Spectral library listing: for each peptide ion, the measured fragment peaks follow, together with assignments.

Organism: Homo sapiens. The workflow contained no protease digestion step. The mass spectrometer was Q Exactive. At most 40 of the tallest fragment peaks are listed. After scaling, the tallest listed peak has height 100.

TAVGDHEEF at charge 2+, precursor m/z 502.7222
(120.081, 14.8) [imm(F)]; (136.076, 4.8); (143.118, 4.6); (145.097, 89.7) [a2]; (166.086, 13.0) [y1]; (173.092, 65.3) [b2];
(253.092, 3.7) [internal DH]; (267.108, 9.1) [internal HE]; (277.119, 3.5) [y2-H2O]; (292.104, 6.2); (299.062, 15.1); (310.114, 16.7) [internal GDH];
(333.102, 5.2); (378.141, 3.4) [internal HEE-H2O]; (381.187, 11.4); (396.151, 4.8) [internal HEE]; (409.182, 13.4) [internal VGDH]; (411.161, 6.0);
(415.036, 5.6); (421.148, 3.6); (439.157, 27.3) [internal GDHE]; (510.231, 7.0); (511.177, 3.5) [internal DHEE]; (520.216, 4.2);
(538.226, 37.3); (561.231, 21.6) [y4]; (568.199, 31.6); (609.264, 5.6); (639.272, 10.3); (649.262, 5.0);
(667.268, 51.1); (676.257, 7.5) [y5]; (710.308, 4.9) [b7]; (715.268, 13.2) [y6-H2O]; (733.278, 68.2) [y6]; (738.310, 6.2);
(814.336, 18.3) [y7-H2O]; (832.347, 100.0) [y7]; (839.354, 8.4) [b8]; (903.381, 12.5) [y8]
Probability: 99%

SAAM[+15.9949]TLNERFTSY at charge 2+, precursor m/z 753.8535
(131.082, 8.6) [a2]; (136.076, 5.3) [imm(Y)]; (138.055, 6.3); (159.077, 15.6) [b2]; (166.053, 19.0); (182.081, 9.9) [y1];
(200.139, 8.4) [internal LN-CO]; (213.123, 7.8); (219.080, 6.5) [internal AM[+15.9949]]; (228.134, 19.8) [internal LN]; (230.113, 23.8) [b3]; (263.139, 9.2);
(265.121, 20.3); (269.113, 17.3) [y2]; (327.203, 32.6); (377.146, 9.8) [b4]; (428.185, 21.7); (460.186, 6.9) [b5-H2O];
(490.267, 20.8); (527.254, 9.8); (589.338, 5.0); (673.330, 15.1) [y5]; (802.375, 17.7) [y6]; (916.415, 68.8) [y7];
(990.471, 9.9) [b9]; (1029.500, 54.8) [y8]; (1112.542, 12.1) [y9-H2O]; (1130.549, 100.0) [y9]; (1131.514, 4.2); (1132.545, 4.1);
(1137.539, 6.3) [b10]; (1174.595, 4.6); (1213.585, 16.2) [y10-CH4SO]; (1238.588, 6.7) [b11]; (1259.581, 4.7) [y10-H2O]; (1277.579, 12.8) [y10];
(1284.626, 15.6) [y11-CH4SO]; (1327.571, 7.2); (1348.631, 5.6) [y11]; (1442.684, 3.8)
Probability: 99%